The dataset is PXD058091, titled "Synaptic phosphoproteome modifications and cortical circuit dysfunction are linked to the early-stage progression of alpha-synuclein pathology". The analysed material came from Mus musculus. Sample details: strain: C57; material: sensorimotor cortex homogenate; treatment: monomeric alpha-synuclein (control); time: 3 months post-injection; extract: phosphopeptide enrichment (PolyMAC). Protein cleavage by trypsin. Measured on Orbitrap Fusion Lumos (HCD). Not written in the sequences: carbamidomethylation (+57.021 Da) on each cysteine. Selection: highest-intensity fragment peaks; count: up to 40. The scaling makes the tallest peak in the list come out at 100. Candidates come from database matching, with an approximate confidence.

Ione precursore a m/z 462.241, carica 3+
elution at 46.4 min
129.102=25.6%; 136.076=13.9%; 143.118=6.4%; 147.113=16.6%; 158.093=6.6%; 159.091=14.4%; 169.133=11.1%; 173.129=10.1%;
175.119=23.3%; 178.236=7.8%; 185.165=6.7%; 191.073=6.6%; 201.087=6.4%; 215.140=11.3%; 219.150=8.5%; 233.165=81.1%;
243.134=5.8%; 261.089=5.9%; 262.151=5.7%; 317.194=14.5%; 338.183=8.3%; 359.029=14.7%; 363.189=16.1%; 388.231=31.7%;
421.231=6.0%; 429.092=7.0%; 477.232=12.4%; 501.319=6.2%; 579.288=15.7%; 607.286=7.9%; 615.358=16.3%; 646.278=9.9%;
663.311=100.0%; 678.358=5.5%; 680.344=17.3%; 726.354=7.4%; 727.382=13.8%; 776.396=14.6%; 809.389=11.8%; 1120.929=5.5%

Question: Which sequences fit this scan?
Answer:
* EAELTPENIAAAR, 99%

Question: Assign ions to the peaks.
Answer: 158.093 (y1-NH3) | 175.119 (y1) | 201.087 (b2) | 317.194 (y3) | 388.231 (y4) | 421.231 (y8++) | 501.319 (y5) | 615.358 (y6) | 727.382 (y7-NH3)
Probably co-isolated: FIWNSEK (2+, m/z 462.24): 147.113 (y1) | 363.189 (y3) | 477.232 (y4) | 663.311 (y5) | 776.396 (y6)